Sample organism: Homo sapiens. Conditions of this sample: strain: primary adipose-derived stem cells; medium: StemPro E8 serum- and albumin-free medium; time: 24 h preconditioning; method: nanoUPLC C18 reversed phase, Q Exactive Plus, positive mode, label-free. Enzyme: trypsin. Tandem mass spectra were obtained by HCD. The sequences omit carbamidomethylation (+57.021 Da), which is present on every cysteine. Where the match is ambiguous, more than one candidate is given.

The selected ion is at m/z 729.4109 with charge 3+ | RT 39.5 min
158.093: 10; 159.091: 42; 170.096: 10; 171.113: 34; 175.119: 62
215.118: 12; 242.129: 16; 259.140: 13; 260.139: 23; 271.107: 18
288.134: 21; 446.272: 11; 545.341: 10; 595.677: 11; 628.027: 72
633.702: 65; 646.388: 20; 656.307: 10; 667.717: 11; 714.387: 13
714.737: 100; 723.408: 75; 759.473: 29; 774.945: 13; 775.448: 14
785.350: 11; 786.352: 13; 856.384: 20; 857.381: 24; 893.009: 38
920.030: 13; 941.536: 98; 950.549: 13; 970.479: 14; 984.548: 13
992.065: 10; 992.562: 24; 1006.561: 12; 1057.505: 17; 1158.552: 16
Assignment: WTPPRAQITGYRLTVGLTR (probable, 90%)
Formula: C99H160N30O26
Mass error: -0.5 ppm
Share of listed intensity explained: 61%
Bond coverage: 7 of 18
From protein: Fibronectin (FN1, P02751)
Protein's organism: Homo sapiens
Observed mass: 2185.211 Da
Residues the ladder does not order: W1-T2, P3-R5, A6-R12, G16-T18
Ions assigned:
158.093: 10 = y1-17; 159.091: 42 = W immonium; 170.096: 10 = unknown; 171.113: 34 = int. GL; 175.119: 62 = y1
215.118: 12 = unknown; 242.129: 16 = unknown; 259.140: 13 = y2-17; 260.139: 23 = a2; 271.107: 18 = unknown
288.134: 21 = b2; 446.272: 11 = y4; 545.341: 10 = y5; 595.677: 11 = unknown; 628.027: 72 = unknown
633.702: 65 = y17^3+; 646.388: 20 = y6; 656.307: 10 = unknown; 667.717: 11 = unknown; 714.387: 13 = b12^2+
714.737: 100 = unknown; 723.408: 75 = precursor-18^3+; 759.473: 29 = y7; 774.945: 13 = y14^2+; 775.448: 14 = y14^2+ 13C
785.350: 11 = unknown; 786.352: 13 = unknown; 856.384: 20 = unknown; 857.381: 24 = unknown; 893.009: 38 = y16-17^2+
920.030: 13 = unknown; 941.536: 98 = y17-17^2+; 950.549: 13 = unknown; 970.479: 14 = unknown; 984.548: 13 = unknown
992.065: 10 = y18-17^2+; 992.562: 24 = y18-17^2+ 13C; 1006.561: 12 = b18^2+; 1057.505: 17 = unknown; 1158.552: 16 = unknown